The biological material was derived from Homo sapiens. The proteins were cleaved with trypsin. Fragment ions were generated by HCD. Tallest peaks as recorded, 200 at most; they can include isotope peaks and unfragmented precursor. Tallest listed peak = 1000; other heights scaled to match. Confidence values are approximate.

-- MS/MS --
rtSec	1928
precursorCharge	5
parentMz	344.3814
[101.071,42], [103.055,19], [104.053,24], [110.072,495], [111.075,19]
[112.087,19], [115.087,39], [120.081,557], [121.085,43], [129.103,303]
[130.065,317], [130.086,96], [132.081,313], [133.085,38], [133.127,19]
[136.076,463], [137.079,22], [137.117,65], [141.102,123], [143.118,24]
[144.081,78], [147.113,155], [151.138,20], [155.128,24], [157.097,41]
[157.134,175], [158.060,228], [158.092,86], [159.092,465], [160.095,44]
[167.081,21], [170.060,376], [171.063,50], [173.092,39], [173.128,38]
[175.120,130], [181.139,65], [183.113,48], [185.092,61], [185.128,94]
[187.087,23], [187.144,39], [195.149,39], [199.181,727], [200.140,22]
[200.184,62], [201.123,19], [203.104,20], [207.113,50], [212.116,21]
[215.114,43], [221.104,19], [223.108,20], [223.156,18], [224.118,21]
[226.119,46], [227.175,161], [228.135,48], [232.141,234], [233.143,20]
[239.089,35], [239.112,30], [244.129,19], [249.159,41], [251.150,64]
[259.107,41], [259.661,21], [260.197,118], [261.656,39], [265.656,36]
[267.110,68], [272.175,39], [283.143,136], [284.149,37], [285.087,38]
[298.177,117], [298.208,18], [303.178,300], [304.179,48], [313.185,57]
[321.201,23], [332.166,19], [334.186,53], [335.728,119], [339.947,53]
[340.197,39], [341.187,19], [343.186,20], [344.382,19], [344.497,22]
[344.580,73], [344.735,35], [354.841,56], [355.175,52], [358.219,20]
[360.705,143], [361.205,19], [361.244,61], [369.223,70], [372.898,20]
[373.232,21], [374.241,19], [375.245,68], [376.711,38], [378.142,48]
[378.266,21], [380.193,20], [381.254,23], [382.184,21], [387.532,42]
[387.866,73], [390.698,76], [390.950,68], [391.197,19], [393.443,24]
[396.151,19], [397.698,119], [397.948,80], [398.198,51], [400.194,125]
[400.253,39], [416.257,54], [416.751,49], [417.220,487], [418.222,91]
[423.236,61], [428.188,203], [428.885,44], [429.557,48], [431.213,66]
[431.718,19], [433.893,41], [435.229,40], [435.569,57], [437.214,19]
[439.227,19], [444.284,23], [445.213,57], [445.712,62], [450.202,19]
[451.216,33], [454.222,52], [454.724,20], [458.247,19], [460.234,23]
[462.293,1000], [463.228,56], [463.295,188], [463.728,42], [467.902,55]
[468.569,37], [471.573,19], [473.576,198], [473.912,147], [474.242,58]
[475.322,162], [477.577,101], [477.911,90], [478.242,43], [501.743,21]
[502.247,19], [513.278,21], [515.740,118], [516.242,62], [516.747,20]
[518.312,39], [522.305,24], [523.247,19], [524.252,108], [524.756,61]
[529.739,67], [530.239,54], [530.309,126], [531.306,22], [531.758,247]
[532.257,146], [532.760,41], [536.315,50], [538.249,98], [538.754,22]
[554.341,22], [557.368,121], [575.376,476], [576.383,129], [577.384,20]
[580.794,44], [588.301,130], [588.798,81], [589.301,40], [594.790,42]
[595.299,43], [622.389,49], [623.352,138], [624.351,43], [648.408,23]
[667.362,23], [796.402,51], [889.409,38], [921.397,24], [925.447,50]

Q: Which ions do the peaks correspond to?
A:
175.12 y1 +R
232.14 y2 +G
303.18 y3 +A
417.22 y4 +N
530.31 y5 +I
265.66 y5++
667.36 y6 +H
334.19 y6++
796.40 y7 +E
925.45 y8 +E
463.23 y8++
531.76 y9++ +H
354.84 y9+++
588.30 y10++ +L
435.23 y11+++ +K
473.58 y12+++ +D
594.79 b9++
158.09 y1-NH3
215.11 y2-NH3
400.19 y4-NH3
513.28 y5-NH3
454.22 y8-H2O++
523.25 y9-NH3++
272.18 a2
344.38 parent^5
378.14 internal-HEE-H2O
380.19 internal-LHE
396.15 internal-HEE
110.07 immonium H
112.09 immonium R-NH3
159.09 immonium W
111.08 immonium H M+1
160.10 immonium W M+1
233.14 y2 M+1
304.18 y3 M+1
355.18 y9+++ M+1
418.22 y4 M+1
454.72 y8-H2O++ M+1
463.73 y8++ M+1
473.91 y12+++ M+1
532.26 y9++ M+1
532.76 y9++ M+2
588.80 y10++ M+1
589.30 y10++ M+2

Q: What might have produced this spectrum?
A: IWDKLHEEHINAGR
Posterior probability: 0.99